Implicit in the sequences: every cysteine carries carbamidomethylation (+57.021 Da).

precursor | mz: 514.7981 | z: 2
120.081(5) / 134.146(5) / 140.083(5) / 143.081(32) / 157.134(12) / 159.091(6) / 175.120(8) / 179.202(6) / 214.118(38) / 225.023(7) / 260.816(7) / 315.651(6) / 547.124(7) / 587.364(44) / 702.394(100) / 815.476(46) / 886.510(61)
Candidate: AAALDWLLR
Conf.: 0.99
Formula: C48H77N13O12
Mass error: +0.2 ppm
Backbone bonds with an ion: 5 of 8
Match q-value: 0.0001
Protein: Protein VAC14 homolog (LOC113505326, A0A7E5WU15)
Measured neutral mass: 1027.582 Da
Fragment annotation: y5 (702.394) | y7 (886.510) | y6 (815.476) | y4 (587.364) | b3 (214.118) | b2 (143.081) | y1 (175.120) | imm. W (159.091)

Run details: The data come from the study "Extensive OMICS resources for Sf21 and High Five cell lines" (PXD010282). Species in the dataset: Spodoptera frugiperda and Trichoplusia ni. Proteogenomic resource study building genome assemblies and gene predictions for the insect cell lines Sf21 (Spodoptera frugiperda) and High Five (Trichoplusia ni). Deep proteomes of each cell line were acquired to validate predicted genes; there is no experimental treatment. Recorded for this sample: strain: High Five; material: cells; extract: tryptic peptides, high pH reversed-phase prefractionated; method: MaxQuant Andromeda peak list, HCD FTMS. Proteins were proteolysed with trypsin. The peak lists were processed by MaxQuant, which moves fragments of known charge to their 1+ m/z.